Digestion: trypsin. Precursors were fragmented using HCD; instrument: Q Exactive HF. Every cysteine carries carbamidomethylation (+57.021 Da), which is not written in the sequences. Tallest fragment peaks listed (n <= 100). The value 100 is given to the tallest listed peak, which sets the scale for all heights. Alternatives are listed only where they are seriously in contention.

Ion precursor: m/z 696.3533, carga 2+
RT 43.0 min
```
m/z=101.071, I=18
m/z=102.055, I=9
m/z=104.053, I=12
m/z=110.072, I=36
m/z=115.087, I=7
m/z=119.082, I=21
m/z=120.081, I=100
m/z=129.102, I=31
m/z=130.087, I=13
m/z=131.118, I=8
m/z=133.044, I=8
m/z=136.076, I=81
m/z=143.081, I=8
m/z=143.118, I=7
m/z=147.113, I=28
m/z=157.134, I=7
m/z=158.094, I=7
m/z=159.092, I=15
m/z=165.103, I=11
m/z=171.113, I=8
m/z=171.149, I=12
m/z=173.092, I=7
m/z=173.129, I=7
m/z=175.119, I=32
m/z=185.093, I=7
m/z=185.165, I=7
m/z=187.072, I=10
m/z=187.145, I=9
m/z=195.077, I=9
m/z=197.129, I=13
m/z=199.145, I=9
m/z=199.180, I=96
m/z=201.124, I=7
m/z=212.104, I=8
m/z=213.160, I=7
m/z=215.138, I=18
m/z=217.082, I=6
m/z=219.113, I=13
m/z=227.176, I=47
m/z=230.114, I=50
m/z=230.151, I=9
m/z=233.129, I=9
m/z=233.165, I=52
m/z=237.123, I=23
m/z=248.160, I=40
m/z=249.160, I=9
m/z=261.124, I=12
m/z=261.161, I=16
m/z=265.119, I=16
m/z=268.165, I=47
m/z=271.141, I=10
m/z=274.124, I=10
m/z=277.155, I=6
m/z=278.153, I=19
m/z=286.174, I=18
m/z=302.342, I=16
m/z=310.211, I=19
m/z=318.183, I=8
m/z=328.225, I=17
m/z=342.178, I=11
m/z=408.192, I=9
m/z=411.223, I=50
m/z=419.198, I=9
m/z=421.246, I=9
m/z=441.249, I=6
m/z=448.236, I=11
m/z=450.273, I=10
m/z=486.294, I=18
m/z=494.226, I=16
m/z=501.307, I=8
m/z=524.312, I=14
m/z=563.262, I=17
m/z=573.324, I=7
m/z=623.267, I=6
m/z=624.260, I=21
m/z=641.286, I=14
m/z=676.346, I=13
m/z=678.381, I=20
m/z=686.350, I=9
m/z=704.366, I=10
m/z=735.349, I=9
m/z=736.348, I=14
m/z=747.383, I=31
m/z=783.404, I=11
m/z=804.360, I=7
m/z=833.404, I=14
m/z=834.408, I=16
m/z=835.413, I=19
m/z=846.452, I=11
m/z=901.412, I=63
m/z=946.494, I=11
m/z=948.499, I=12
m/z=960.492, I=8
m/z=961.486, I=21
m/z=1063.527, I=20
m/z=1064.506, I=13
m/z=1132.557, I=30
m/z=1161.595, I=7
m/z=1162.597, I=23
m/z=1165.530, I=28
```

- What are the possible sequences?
  IITYPYFTDMK
Certainty: strong, 90%
Other candidates: none close

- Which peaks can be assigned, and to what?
  - imm(M), 104.053
- imm(F), 120.081
- y1-H2O, 129.102
- y1-NH3, 130.087
- imm(Y), 136.076
- y1, 147.113
- a2, 199.180
- b2, 227.176
- y2-NH3, 261.124
- y2, 278.153
- b3-H2O, 310.211
- b3, 328.225
- int. PYF, 408.192
- y4, 494.226
- y6, 804.360
- y7, 901.412
- y9, 1165.530

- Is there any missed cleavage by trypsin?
  None present.

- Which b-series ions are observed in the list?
  b2 and b3.

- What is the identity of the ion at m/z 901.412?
  The peak at m/z 901.412 comes from y7, that is, the last 7 residues (PYFTDMK), charge 1+.

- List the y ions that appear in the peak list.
  y1, y2, y4, y6, y7 and y9.